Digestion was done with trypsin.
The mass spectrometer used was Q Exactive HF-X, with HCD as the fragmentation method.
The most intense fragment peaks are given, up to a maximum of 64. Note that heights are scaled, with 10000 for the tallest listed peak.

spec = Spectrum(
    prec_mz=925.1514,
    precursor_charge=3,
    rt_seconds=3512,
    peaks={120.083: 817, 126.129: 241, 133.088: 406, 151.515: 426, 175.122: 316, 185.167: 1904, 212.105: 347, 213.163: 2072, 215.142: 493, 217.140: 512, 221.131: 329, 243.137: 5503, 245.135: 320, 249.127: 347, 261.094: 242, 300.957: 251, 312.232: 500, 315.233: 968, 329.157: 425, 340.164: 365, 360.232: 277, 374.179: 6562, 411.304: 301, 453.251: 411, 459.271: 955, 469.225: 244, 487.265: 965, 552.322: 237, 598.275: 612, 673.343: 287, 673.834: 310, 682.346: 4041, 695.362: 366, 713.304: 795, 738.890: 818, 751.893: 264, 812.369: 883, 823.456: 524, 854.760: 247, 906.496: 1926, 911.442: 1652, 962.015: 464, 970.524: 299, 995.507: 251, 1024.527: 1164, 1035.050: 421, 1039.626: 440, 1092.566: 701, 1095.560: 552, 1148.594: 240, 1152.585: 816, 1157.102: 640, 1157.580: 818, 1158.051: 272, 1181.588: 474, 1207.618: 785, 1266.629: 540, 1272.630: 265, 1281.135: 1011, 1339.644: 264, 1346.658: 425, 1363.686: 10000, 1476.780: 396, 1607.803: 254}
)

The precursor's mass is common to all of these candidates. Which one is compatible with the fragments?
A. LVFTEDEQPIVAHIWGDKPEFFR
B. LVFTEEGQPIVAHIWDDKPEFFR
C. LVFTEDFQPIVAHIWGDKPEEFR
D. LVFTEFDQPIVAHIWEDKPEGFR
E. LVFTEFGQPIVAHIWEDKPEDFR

A, that is, LVFTEDEQPIVAHIWGDKPEFFR. Count the b and y ions that match: 13 for A, 7 for B, 6 for C, 5 for D and 5 for E.

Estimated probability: 99%
Explained peaks:
immonium F 120.083
y1 175.122
a2 185.167
b2 213.163
b3 360.232
internal PEF 374.179
y5 695.362
y12^2 751.893
y6 823.456
y15^2 906.496
y16-NH3^2 962.015
y16^2 970.524
y8 995.507
y17^2 1035.050
y18^2 1092.566
y9 1181.588
y20^2 1207.618
y21-NH3^2 1272.630
y21^2 1281.135